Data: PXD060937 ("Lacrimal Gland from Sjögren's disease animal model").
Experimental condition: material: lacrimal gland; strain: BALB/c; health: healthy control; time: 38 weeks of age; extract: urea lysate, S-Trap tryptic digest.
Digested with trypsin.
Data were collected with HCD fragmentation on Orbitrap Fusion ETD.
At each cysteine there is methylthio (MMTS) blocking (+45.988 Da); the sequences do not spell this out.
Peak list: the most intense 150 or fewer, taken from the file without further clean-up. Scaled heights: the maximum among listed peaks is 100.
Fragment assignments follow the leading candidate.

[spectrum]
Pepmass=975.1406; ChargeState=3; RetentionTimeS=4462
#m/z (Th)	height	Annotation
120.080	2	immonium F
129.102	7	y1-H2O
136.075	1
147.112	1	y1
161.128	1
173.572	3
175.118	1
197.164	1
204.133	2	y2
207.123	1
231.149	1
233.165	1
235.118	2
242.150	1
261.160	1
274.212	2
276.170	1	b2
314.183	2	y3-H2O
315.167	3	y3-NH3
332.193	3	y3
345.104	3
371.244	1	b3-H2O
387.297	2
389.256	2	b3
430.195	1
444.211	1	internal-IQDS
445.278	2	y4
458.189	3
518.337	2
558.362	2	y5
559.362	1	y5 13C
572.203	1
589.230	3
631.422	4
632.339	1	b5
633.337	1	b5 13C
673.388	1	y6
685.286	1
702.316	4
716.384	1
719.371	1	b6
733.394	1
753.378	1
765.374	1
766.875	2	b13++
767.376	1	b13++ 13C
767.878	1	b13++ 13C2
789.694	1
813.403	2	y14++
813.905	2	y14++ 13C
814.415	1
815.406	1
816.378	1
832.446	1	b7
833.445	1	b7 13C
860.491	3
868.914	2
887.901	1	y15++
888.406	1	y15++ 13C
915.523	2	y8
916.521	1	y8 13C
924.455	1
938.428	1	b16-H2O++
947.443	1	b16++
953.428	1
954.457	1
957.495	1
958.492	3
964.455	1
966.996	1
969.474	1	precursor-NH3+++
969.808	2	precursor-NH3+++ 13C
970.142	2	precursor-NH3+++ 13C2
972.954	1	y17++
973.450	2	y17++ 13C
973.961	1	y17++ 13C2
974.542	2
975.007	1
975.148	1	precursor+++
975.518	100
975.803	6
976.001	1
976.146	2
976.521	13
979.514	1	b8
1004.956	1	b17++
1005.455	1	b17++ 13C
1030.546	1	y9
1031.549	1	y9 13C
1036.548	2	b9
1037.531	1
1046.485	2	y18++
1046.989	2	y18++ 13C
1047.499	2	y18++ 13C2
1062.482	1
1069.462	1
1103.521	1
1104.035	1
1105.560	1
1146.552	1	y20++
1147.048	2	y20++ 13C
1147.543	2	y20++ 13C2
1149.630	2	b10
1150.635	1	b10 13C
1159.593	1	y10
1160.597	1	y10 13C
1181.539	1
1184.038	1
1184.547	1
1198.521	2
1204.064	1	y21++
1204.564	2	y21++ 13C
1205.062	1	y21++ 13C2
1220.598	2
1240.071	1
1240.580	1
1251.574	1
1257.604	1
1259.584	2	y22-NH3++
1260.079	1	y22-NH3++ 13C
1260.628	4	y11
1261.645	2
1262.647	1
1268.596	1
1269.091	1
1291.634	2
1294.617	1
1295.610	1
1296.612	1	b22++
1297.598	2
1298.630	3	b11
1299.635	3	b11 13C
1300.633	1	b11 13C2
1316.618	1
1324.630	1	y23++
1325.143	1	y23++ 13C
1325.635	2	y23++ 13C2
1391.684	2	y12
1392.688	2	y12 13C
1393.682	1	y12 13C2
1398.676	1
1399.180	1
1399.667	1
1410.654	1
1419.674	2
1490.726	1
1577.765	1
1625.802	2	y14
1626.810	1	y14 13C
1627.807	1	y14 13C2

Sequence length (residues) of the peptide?
25 amino acid residues.

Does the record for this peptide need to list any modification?
None to report.

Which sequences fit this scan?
{"KFIQDSIFGLCPHMTEDNKDLIQGK": "high, 99%"}